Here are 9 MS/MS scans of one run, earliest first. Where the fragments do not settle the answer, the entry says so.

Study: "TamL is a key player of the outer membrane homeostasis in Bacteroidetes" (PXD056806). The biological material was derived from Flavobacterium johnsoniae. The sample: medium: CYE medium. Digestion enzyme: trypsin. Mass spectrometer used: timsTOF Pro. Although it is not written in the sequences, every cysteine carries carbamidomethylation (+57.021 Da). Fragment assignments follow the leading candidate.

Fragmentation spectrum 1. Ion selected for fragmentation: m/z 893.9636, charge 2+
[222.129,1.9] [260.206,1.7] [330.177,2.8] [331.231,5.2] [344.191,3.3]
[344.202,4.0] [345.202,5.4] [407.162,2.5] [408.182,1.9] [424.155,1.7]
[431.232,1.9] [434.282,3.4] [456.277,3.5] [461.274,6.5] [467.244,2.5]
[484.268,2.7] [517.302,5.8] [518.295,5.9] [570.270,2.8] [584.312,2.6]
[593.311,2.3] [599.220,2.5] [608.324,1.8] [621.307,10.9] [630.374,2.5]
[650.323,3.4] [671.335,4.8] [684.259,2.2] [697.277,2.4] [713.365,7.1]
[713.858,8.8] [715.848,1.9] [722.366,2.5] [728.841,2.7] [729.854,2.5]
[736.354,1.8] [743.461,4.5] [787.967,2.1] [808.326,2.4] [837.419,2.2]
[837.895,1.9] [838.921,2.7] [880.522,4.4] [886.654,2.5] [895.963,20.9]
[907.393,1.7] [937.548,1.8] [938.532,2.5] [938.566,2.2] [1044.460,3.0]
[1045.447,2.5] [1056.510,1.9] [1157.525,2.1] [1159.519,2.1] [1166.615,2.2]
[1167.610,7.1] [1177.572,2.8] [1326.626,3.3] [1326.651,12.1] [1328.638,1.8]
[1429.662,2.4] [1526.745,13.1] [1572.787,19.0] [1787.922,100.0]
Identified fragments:
331.231 y3
517.302 y5
630.374 y6
743.461 y7
880.522 y8
937.548 y9
1166.615 y11
1326.651 y12
713.365 y13²⁺
1572.787 y14
837.419 y15²⁺
461.274 b4
621.307 b5
907.393 b8
1044.460 b9
1157.525 b10
671.335 b12²⁺
728.841 b13²⁺
344.202 b3-H2O
570.270 b10-H2O²⁺
593.311 a5
424.155 internal-NDGH
Proposed sequence: ITFVCNDGHLIADAIK
Chance of being right: 0.99
Modifications: only the fixed ones
Chemical formula: C79H127N21O24S
Backbone bonds with an ion: 12 of 15
Order not shown by the fragments: N6-D7, A14-K16

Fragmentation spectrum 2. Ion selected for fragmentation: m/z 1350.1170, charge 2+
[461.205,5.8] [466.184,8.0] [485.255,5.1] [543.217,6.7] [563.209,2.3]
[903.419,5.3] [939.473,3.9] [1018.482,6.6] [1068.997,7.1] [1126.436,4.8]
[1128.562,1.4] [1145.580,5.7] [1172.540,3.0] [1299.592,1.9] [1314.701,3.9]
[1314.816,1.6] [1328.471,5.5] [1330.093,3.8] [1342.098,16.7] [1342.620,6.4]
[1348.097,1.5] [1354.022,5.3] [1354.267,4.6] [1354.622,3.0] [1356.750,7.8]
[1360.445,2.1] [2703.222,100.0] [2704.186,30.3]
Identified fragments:
485.255 y3
903.419 y7
1145.580 y9
1068.997 y17²⁺
1299.592 y21²⁺
563.209 b5
1126.436 b10
1128.562 y9-NH3
Proposed sequence: TSNEMVYGEDWEIKNGTPYFYR
Chance of being right: 0.90
Modifications: none
Chemical formula: C122H171N29O39S
Backbone bonds with an ion: 6 of 21
Order not shown by the fragments: S2-M5, V6-D10, W11-I13, K14-N15, G16-Y19, F20-R22

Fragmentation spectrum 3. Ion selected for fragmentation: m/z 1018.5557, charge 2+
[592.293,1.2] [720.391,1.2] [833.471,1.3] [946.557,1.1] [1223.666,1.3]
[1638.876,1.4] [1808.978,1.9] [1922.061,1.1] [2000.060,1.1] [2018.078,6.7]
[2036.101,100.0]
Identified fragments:
592.293 y5
720.391 y6
833.471 y7
946.557 y8
1223.666 y10
1638.876 y14
1808.978 y16
1922.061 y17
2036.101 p
Proposed sequence: NLGLNTTVNYILKTENTK
Chance of being right: 0.90
Modifications: none
Chemical formula: C89H150N24O30
Backbone bonds with an ion: 8 of 17
Order not shown by the fragments: G3-L4, N5-V8, N9-Y10, T14-K18

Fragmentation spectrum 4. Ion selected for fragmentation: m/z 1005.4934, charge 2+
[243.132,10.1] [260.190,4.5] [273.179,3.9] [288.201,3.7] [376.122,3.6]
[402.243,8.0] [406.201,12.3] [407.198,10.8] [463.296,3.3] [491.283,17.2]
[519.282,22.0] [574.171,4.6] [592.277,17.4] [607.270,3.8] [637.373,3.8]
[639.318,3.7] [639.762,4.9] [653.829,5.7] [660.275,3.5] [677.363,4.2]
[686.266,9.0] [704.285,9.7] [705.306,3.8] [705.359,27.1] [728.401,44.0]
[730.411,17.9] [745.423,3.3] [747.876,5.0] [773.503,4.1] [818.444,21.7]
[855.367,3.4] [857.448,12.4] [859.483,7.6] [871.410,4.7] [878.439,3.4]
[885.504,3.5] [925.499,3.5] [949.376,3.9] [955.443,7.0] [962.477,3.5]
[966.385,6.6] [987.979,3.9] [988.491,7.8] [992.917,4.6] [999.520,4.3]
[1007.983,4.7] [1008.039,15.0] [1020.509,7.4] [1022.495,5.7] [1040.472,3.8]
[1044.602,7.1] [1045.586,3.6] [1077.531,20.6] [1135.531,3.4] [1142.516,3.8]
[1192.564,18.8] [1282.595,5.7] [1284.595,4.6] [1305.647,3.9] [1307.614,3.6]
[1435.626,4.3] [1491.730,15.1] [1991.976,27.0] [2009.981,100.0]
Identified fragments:
288.201 y2
402.243 y3
728.401 y6
857.448 y7
1020.509 y8
1077.531 y9
1192.564 y10
1305.647 y11
1491.730 y12
243.132 b2
406.201 b3
519.282 b4
705.359 b5
818.444 b6
1282.595 b10
1135.531 b9-H2O
491.283 a4
677.363 a5
592.277 internal-EYIW
Proposed sequence: LEYIWLDGYEPTQNLR
Chance of being right: 0.90
Modifications: none
Chemical formula: C93H136N22O28
Backbone bonds with an ion: 11 of 15
Order not shown by the fragments: L1-E2, P11-Q13, L15-R16

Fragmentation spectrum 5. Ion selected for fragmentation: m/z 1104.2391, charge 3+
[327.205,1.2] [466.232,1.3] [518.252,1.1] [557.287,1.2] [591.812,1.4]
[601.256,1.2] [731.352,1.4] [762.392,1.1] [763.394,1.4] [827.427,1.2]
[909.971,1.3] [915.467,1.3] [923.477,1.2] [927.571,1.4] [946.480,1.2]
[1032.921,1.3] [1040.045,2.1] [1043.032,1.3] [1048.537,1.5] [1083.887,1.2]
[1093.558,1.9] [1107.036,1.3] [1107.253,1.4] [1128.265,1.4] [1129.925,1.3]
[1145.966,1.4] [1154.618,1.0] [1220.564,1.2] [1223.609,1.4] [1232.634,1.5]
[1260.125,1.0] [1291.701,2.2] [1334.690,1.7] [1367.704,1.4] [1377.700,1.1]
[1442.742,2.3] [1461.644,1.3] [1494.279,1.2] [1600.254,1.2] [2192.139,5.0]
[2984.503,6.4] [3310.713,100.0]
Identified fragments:
591.812 y9²⁺
762.392 y13²⁺
1040.045 y18²⁺
2192.139 y19
1377.700 y24²⁺
2984.503 y26
327.205 b4
557.287 b6
731.352 b8
1232.634 b12
Proposed sequence: VAGVTESSFQLIDNINVGGQVKDVVYQFQR
Chance of being right: 0.60

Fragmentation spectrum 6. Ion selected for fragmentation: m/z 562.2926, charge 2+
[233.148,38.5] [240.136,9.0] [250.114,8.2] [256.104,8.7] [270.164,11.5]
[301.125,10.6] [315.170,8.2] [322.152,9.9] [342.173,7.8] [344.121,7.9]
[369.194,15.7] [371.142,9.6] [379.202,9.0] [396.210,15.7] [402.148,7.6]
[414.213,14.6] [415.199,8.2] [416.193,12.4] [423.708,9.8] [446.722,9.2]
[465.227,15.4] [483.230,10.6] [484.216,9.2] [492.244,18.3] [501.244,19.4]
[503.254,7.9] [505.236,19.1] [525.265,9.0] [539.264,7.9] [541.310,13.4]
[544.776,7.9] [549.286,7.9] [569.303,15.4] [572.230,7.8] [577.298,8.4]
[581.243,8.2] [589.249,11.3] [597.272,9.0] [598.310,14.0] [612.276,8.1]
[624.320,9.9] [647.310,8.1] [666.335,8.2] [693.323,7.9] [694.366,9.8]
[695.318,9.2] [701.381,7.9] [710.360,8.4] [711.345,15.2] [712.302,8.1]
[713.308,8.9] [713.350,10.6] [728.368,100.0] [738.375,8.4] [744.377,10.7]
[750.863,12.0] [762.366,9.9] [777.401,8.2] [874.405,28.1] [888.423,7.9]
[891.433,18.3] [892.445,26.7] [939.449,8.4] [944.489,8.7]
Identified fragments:
233.148 y2
396.210 y3
501.244 b4
728.368 b6
891.433 b7
492.244 y4-H2O
256.104 b2-H2O
369.194 b3-H2O
483.230 b4-H2O
484.216 b4-NH3
710.360 b6-H2O
711.345 b6-NH3
874.405 b7-NH3
342.173 internal-NLN
505.236 internal-NLNY
Proposed sequence: WSINLNYTL
Chance of being right: 0.90
Modifications: none
Chemical formula: C53H78N12O15
Backbone bonds with an ion: 3 of 8
Order not shown by the fragments: W1-N4, L5-N6, T8-L9

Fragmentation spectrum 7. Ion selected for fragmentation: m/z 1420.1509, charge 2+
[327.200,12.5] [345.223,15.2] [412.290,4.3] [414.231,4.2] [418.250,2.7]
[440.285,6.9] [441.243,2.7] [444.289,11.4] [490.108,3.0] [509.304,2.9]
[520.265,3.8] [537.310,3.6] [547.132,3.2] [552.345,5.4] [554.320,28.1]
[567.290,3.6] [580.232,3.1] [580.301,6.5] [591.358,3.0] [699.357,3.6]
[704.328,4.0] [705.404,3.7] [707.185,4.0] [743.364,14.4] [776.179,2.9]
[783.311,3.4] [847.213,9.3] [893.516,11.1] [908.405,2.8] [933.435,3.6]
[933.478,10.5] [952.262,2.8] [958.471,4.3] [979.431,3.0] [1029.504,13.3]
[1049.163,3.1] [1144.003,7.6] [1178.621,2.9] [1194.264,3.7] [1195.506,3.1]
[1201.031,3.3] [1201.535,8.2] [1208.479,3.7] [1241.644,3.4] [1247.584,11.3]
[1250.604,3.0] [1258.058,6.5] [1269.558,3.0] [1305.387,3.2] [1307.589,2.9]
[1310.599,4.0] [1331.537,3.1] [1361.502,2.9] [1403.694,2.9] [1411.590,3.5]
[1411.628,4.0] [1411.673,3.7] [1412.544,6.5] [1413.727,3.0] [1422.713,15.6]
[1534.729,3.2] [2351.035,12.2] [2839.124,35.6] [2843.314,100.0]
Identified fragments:
580.301 y4
743.364 y5
958.471 y7
1029.504 y8
1307.589 y10
327.200 b3
440.285 b4
554.320 b5
893.516 b8
1403.694 b12
537.310 b5-NH3
412.290 a4
1411.628 p-NH3²⁺
Proposed sequence: VNIINPIESEMYEDYANTYYELR
Chance of being right: 0.90
Modifications: none
Chemical formula: C127H187N29O43S
Backbone bonds with an ion: 10 of 22
Order not shown by the fragments: V1-I3, P6-E8, S9-Y12, D14-Y15, N17-T18, Y20-R23

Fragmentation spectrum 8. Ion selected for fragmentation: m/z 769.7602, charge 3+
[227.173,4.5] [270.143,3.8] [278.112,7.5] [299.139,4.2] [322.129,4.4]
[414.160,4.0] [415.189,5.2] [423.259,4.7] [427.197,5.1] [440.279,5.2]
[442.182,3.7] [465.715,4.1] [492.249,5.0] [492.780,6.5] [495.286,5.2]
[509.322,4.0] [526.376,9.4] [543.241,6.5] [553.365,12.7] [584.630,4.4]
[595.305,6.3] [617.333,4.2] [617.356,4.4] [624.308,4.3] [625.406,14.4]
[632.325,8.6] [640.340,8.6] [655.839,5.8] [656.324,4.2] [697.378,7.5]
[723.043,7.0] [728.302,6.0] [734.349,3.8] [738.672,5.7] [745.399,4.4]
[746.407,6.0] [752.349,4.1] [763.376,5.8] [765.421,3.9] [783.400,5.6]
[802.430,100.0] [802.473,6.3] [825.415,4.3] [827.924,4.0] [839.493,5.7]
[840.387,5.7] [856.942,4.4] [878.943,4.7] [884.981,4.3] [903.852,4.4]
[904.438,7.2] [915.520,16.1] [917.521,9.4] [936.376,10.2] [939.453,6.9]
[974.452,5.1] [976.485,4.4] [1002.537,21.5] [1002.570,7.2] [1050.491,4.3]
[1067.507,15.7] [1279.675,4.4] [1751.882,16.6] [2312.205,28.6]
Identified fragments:
632.325 y5
745.399 y6
802.430 y7
915.520 y8
227.173 b2
553.365 b5
839.493 b8
1002.570 b9
1279.675 b11
Proposed sequence: IIVQVAQSYYNLLGLDEQLK
Chance of being right: 0.90
Modifications: none
Chemical formula: C106H171N25O32
Backbone bonds with an ion: 9 of 19
Order not shown by the fragments: V3-V5, A6-S8, Y10-N11, D16-K20

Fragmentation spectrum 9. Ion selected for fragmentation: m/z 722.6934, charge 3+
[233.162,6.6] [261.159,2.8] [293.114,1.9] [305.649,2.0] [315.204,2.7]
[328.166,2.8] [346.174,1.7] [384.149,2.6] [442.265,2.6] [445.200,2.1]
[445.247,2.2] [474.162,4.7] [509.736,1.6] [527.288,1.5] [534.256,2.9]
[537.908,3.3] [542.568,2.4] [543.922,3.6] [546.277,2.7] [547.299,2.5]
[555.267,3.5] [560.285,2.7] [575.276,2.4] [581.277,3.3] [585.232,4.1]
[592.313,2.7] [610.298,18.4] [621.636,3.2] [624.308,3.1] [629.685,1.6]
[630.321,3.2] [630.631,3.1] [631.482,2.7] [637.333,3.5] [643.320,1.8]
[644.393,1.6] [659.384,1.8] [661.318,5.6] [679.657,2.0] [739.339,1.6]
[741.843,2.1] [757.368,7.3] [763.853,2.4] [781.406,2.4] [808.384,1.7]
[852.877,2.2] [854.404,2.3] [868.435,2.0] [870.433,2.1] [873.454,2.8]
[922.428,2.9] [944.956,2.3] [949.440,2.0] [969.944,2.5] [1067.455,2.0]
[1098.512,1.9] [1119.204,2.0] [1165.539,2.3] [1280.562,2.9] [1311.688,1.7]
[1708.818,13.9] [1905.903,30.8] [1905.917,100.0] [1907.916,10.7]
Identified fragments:
610.298 y5
305.649 y5²⁺
757.368 y6
870.433 y7
1098.512 y9
854.404 y14²⁺
1905.917 y16
261.159 b2
739.339 y6-H2O
944.956 y16-NH3²⁺
1165.539 b10-NH3
233.162 a2
328.166 internal-FPT-H2O
346.174 internal-FPT
661.318 internal-PTFVTD
Proposed sequence: LFPTFVTDFNNLFPNDHK
Chance of being right: 0.90
Modifications: none
Chemical formula: C103H144N24O28
Backbone bonds with an ion: 6 of 17
Order not shown by the fragments: L1-F2, P3-T4, F5-F9, P14-K18